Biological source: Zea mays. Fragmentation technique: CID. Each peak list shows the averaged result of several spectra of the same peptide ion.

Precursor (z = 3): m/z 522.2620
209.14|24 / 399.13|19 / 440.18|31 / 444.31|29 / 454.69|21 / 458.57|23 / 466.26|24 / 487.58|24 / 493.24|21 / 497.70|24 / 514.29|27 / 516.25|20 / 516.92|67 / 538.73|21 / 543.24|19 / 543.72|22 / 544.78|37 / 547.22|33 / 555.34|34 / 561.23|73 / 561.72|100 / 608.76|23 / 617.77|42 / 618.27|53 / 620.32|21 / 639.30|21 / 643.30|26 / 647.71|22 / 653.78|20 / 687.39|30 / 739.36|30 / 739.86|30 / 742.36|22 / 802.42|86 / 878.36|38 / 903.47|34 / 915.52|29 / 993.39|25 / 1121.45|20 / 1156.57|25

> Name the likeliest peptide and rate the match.
* SSHVHGGTDDQLALK (prob. 99%)

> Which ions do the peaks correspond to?
| m/z | ion |
|---|---|
| 444.31 | y4+ |
| 687.39 | y6+ |
| 802.42 | y7+ |
| 903.47 | y8+ |
| 739.36 | y14++ |
| 493.24 | y14+++ |
| 878.36 | b9+ |
| 993.39 | b10+ |
| 1121.45 | b11+ |
| 561.23 | b11++ |
| 617.77 | b12++ |
| 555.34 | y5-NH3+ |
| 608.76 | b12-H2O++ |
| 516.25 | p-H2O+++ |
| 561.72 | b11++ M+1 |
| 618.27 | b12++ M+1 |
| 739.86 | y14++ M+1 |